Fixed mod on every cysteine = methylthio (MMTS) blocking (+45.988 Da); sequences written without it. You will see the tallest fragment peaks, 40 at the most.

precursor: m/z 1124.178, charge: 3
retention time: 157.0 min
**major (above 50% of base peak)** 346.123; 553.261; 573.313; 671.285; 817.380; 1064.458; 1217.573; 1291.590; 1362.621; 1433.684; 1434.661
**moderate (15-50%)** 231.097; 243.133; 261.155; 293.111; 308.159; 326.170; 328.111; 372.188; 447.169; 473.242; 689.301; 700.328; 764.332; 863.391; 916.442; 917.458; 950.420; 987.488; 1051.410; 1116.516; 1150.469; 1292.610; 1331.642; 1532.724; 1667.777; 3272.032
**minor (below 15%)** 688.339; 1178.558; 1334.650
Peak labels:
261.155  y2
553.261  y4
700.328  y5
863.391  y6
950.420  y7
1064.458  y8
1291.590  y10
1362.621  y11
1532.724  y13
243.133  b2
689.301  b6
372.188  y3-H2O
326.170  b3-H2O
671.285  b6-H2O
231.097  int TE
293.111  int YE
328.111  int TED-H2O
346.123  int TED
447.169  int TEDT
764.332  int PHDWEV
Candidate: EITEDTPSSDPHDWEVVAANLNSYFYENK
Match confidence: 80%
Alternative assignments: EITENTPSSDPHDWEVVAANLNSYFYENK at M+1, probability 5%
Neutral mass: 3369.512 Da

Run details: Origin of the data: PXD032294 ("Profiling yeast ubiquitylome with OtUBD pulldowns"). The sample material stems from Saccharomyces cerevisiae. Protease for the digest: trypsin. Instrument for these spectra: Q Exactive.